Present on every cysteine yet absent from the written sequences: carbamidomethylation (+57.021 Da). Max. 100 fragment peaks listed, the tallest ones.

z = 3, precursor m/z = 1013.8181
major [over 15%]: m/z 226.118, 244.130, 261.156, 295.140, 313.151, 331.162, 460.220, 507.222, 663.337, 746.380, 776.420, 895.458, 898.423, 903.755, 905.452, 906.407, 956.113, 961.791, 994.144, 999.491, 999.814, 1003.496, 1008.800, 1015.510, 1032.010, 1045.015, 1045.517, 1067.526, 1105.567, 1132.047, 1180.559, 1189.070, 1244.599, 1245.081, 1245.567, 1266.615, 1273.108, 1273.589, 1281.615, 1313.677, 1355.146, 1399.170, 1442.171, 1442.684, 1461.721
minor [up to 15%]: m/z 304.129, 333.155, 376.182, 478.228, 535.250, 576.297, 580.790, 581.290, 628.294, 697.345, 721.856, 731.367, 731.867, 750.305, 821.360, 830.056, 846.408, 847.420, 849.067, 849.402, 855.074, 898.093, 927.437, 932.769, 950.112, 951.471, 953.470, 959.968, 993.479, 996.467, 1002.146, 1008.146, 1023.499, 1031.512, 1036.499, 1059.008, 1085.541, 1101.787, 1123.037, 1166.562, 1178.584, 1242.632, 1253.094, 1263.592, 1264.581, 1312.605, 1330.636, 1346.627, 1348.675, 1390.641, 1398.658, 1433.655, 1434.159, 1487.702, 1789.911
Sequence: [Carbamyl]-ISSFGQNEAGSEPHIEAHSLELSSLDNK
Assignment confidence: very high
Modified residues: carbamylation on the N-terminus | Formula: C128H199N37O49 | Monoisotopic mass: 3038.4217 Da | Mass error: +3.5 ppm | Cleavages seen: 21 of 27 | Organism: Homo sapiens | Residues the ladder does not order: Q6-N7, P13-I15, S19-L20, S24-L25, N27-K28
Explained peaks:
y2 +NK	261.16
y3 +D	376.18
y5 +SL	576.30
y6 +S	663.34
y7 +L	776.42
y8 +E	905.45
y10 +SL	1105.57
y11 +H	1242.63
y12 +A	1313.68
y13++ +E	721.86
y16 +PHI	1789.91
y16++	895.46
y17++ +E	959.97
y18++ +S	1003.50
y19++ +G	1032.01
y20++ +A	1067.53
y21++ +E	1132.05
y23++ +QN	1253.09
y24++ +G	1281.62
y25++ +F	1355.15
y26++ +S	1398.66
y26+++	932.77
y27++ +S	1442.17
y27+++	961.79
b2 +[Carbamyl]-IS	244.13
b3 +S	331.16
b4 +F	478.23
b5 +G	535.25
b8 +QNE	906.41
b22++	1189.07
y17-NH3++	951.47
y19-NH3++	1023.50
y21-H2O++	1123.04
y23-NH3++	1244.60
y24-NH3++	1273.11
y25-NH3++	1346.63
y27-NH3++	1433.66
b2-H2O	226.12
b3-H2O	313.15
b4-H2O	460.22
b22-NH3++	1180.56
parent-NH3+++	1008.15
int(FGQ)	333.16
y26++ M+1	1399.17
y27-NH3++ M+1	1434.16
y27++ M+1	1442.68

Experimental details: Sample from Homo sapiens. The peptides result from digestion with trypsin. Ion dissociation was performed by HCD.